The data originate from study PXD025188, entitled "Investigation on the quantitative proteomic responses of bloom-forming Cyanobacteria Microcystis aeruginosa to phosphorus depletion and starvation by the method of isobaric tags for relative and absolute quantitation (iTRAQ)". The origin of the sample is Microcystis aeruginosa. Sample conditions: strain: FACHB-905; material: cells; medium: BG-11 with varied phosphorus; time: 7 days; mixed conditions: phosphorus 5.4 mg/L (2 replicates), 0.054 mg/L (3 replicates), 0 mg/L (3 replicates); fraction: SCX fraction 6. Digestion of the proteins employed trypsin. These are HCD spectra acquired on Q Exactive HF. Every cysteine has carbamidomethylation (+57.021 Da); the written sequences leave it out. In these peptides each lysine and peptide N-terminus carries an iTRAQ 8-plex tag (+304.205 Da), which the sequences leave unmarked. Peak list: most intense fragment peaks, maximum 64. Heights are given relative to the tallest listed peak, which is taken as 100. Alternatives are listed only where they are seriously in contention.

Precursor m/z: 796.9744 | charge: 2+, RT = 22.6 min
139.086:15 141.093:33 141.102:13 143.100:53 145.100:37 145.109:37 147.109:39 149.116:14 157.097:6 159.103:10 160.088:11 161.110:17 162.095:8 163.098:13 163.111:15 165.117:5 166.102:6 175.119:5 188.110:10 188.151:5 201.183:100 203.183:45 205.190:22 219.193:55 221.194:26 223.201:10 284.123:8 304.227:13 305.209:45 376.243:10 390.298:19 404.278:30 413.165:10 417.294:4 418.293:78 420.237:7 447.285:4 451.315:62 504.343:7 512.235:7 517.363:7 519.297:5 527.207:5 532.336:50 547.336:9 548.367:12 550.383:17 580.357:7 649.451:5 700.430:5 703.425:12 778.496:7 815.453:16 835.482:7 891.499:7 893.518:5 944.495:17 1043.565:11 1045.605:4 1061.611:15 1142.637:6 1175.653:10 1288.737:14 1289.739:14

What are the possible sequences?
INPADEVVK
Posterior probability: 0.99
Other contenders: none found

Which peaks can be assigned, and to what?
451.315,y(1)
550.383,y(2)
649.451,y(3)
778.496,y(4)
893.518,y(5)
1061.611,y(7)
1175.653,y(8)
418.293,b(1)
532.336,b(2)
700.430,b(4)
815.453,b(5)
944.495,b(6)
1043.565,b(7)
1142.637,b(8)
390.298,a(1)
504.343,a(2)
284.123,internal PAD
413.165,internal PADE
512.235,internal PADEV
305.209,whole tag

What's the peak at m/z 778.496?
The peak at m/z 778.496 is y(4): the last 4 residues (EVVK), charge 1+.

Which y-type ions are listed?
y1, y2, y3, y4, y5, y7 and y8.

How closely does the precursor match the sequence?
By calculation the m/z is 796.9770, which means an error of -3.3 ppm.

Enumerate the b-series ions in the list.
b1, b2, b4, b5, b6, b7 and b8.